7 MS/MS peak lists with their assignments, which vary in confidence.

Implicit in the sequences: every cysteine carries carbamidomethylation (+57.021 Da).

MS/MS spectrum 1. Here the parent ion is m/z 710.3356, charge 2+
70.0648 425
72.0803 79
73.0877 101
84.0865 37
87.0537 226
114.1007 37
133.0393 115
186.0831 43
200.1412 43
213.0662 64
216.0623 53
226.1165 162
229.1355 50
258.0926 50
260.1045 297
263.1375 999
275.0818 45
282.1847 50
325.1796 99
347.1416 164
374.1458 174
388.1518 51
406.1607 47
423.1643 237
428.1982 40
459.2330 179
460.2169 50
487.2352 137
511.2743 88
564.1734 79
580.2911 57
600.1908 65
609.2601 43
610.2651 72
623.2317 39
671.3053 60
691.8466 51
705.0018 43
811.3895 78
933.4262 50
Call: VCNIPQVSVCPF
Probability: 99%
What each peak is:
immonium P 70.0648
immonium V 72.0803
immonium N 87.0537
int. PQ 226.1165
b2 260.1045
y2 263.1375
b3 374.1458
y3 423.1643
a4 459.2330
b4 487.2352
y5 609.2601
y8 933.4262

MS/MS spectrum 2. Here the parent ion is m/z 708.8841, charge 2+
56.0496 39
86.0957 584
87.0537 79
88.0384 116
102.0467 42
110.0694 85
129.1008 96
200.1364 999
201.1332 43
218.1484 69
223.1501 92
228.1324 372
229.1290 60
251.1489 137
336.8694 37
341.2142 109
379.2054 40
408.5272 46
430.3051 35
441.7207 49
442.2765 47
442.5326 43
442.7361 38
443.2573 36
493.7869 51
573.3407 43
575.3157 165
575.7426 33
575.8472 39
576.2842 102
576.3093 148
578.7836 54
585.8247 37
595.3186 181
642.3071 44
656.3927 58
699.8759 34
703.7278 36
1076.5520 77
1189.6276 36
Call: NILN(deam)GFTPEVLAK
Probability: 45%
What each peak is:
immonium L/I 86.0957
a1 87.0537
y1-H2O 129.1008
a2 200.1364
y2 218.1484
b2 228.1324
b3 341.2142
y4 430.3051
y11^2 595.3186
y6 656.3927
p-H2O^2 699.8759
y10 1076.5520
y11 1189.6276

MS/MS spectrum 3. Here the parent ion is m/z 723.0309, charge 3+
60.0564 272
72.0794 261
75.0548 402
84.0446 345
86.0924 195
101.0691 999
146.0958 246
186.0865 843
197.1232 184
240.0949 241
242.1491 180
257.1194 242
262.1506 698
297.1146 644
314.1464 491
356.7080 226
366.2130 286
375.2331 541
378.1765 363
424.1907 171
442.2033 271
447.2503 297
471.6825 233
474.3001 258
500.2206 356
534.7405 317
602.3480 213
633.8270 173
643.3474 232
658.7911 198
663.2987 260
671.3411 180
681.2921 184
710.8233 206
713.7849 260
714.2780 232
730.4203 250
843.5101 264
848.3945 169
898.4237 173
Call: QQGQQQGQQGQQLQQVISR
Probability: 40%
What each peak is:
immonium V 72.0794
immonium Q-NH3 84.0446
a1 101.0691
int. QG 186.0865
b2-NH3 240.0949
int. QL 242.1491
b2 257.1194
y2 262.1506
b3-NH3 297.1146
b3 314.1464
y6-H2O^2 356.7080
y3 375.2331
b4-H2O 424.1907
b4 442.2033
y4 474.3001
b6-NH3 681.2921
y6 730.4203
y7 843.5101

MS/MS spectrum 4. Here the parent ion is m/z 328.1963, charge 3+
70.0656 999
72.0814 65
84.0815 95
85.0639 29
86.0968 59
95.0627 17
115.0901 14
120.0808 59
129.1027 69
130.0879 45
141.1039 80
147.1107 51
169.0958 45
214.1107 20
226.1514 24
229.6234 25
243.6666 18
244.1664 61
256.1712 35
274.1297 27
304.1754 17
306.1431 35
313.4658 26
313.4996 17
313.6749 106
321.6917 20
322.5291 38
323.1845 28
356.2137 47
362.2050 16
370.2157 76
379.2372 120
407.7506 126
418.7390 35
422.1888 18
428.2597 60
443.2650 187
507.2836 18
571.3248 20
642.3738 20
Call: PAGPFRIPK
Probability: 99%
What each peak is:
immonium P 70.0656
immonium K-NH3 84.0815
immonium L/I 86.0968
immonium F 120.0808
y1-H2O 129.1027
y1-NH3 130.0879
a2 141.1039
y1 147.1107
b2 169.0958
y2-H2O 226.1514
y2 244.1664
int. FR 304.1754
b6^2 313.6749
p-NH3^3 322.5291
b7^2 370.2157
y6^2 379.2372
y7^2 407.7506
b8^2 418.7390
y8^2 443.2650

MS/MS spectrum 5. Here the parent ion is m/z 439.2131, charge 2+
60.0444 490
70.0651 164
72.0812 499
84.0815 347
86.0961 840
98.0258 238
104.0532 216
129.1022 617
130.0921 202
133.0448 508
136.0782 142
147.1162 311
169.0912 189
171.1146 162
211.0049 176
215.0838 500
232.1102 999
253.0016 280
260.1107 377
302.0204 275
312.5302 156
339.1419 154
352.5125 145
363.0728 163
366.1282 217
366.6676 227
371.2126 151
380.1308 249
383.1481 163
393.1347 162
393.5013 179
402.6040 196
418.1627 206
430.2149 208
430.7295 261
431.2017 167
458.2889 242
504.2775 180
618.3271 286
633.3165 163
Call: not identified

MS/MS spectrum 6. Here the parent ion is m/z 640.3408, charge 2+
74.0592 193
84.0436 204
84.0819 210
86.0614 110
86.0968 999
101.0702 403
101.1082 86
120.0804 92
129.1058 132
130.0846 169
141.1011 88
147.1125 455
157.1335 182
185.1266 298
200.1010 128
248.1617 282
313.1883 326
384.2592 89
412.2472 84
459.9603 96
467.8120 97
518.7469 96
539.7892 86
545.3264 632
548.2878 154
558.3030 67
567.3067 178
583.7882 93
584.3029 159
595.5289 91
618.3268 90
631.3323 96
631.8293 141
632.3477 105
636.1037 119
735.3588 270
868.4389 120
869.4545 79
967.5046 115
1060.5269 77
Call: LAQVVSDPSLTK with a sodium ion in place of a proton (+21.982 Da) (unlocalised)
Probability: 90%
What each peak is:
immonium T 74.0592
immonium Q-NH3 84.0436
immonium K-NH3 84.0819
immonium L/I 86.0968
immonium Q 101.0702
immonium K 101.1082
y1-NH3 130.0846
y1 147.1125
a2 157.1335
b2 185.1266
int. AQ 200.1010
y2 248.1617
b3 313.1883
a4 384.2592
b4 412.2472
y5 545.3264
y10^2 548.2878
p-H2O^2 631.3323
p-NH3^2 631.8293
b7 735.3588
y8 868.4389
y9 967.5046

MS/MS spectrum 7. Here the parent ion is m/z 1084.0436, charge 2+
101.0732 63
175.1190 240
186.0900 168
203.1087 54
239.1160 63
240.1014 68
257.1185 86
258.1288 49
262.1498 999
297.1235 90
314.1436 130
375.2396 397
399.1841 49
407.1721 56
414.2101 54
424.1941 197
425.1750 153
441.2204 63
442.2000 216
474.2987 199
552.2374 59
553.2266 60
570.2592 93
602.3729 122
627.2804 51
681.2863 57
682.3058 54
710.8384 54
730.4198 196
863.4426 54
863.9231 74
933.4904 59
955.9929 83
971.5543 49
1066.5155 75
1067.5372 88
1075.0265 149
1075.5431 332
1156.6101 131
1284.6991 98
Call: QQGQQQGQQGQQLQQVISR
Probability: 75%
What each peak is:
y1 175.1190
b2-H2O 239.1160
b2-NH3 240.1014
y2 262.1498
b3-NH3 297.1235
b3 314.1436
y3 375.2396
a4 414.2101
b4-H2O 424.1941
b4-NH3 425.1750
b4 442.2000
y4 474.2987
b5-NH3 553.2266
b5 570.2592
y5 602.3729
b6-NH3 681.2863
y6 730.4198
y15^2 863.4426
y17^2 955.9929
y8 971.5543
p-H2O^2 1075.0265
p-NH3^2 1075.5431
y11 1284.6991

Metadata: The specimen is from Brassica oleracea var. italica. Bottom-up proteomics of broccoli seedlings pre-treated with a biostimulant and then exposed to salt stress. Three replicates per treatment were analysed. Protein extraction, Bradford quantification, in-gel/trypsin digestion; peptides separated on Agilent AdvanceBio Peptide Mapping column (water/acetonitrile/formic acid gradient) with Agilent 1290 HPLC coupled to 6550 iFunnel Q-TOF, ESI MS/MS. Digestion protease: trypsin. Instrument = 6550 iFunnel Q-TOF LC/MS; fragmentation = HCD.